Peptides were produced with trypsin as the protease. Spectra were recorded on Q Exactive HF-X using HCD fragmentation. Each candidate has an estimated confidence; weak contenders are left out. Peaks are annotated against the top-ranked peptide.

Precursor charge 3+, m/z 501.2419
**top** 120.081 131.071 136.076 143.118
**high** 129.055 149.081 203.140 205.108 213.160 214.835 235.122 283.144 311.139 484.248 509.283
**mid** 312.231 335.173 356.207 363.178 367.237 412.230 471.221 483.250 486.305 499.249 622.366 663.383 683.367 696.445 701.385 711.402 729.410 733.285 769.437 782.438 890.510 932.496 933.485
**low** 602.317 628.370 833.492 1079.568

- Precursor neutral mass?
  1500.704 Da, where the mass equals 3 times (m/z − 1.00728).

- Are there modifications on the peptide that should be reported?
  No, none to report.

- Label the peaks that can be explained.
  412.23	y3
509.28	y4
622.37	y5
769.44	y6
932.50	y7
1079.57	y8
733.29	b6
363.18	int(PHQ)
120.08	imm F
136.08	imm Y

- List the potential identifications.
  SGDYFYFIPHQK (0.99)

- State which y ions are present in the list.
  y3, y4, y5, y6, y7 and y8.